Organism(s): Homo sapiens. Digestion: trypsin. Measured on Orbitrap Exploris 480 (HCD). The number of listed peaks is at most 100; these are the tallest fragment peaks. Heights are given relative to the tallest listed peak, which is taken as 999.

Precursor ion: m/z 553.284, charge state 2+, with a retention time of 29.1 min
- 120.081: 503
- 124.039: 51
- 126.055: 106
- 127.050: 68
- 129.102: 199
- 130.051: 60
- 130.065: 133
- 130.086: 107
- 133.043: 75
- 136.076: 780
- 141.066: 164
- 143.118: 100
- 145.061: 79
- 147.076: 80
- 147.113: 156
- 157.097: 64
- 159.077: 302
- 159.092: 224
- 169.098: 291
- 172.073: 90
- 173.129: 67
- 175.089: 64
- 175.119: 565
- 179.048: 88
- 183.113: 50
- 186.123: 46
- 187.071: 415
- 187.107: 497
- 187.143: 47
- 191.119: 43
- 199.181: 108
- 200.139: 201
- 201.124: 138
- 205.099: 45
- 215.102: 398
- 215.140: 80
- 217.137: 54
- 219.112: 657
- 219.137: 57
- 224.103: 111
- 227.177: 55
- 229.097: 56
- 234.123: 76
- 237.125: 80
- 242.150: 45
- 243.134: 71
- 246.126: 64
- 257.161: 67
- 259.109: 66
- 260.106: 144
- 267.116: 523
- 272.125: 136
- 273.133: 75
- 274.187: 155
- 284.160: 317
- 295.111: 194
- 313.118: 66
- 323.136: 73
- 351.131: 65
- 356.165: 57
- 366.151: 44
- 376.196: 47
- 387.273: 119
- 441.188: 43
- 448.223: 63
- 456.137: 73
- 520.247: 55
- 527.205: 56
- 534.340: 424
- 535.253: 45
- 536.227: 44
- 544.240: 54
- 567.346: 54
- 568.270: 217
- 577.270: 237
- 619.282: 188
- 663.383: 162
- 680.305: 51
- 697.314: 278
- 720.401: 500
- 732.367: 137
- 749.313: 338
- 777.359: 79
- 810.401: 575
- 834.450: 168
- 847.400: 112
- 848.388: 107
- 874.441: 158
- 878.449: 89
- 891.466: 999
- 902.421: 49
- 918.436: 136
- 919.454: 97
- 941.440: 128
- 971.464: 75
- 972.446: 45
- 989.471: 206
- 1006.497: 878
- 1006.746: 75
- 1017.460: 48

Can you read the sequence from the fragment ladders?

The precursor is at m/z 553.284, its charge is 2+, and its neutral mass is 1104.553 Da.

y ladder as read from the C-terminus, with water plus a proton (19.018) as the base:
y1 175.119: +156.101 = R
y2 274.187: +99.068 = V
y3 387.273: +113.086 = L/I
y4 534.340: +147.067 = F
y5 663.383: +129.043 = E
y6 720.401: +57.018 = G
y7 834.450: +114.049 = N
y8 891.466: +57.016 = G
y9 1006.497: +115.031 = D
Intact peptide (MH+) less the final y ion: 99.06 = V

b series, read from the N-terminus, starting from a proton (1.007):
b2 215.102: +214.095 = a gap that could be D + V
b3 272.125: +57.023 = G

VDGNGEFIVR matches; calculated mass 1104.556 Da. The mass differences alone cannot distinguish L from I.

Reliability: near certain
Assignments:
| m/z | ion |
|---|---|
| 120.081 | Imm-F |
| 175.119 | y1 |
| 187.107 | a2 |
| 215.102 | b2 |
| 257.161 | y2-NH3 |
| 272.125 | b3 |
| 274.187 | y2 |
| 387.273 | y3 |
| 534.340 | y4 |
| 663.383 | y5 |
| 720.401 | y6 |
| 834.450 | y7 |
| 874.441 | y8-NH3 |
| 891.466 | y8 |
| 989.471 | y9-NH3 |
| 1006.497 | y9 |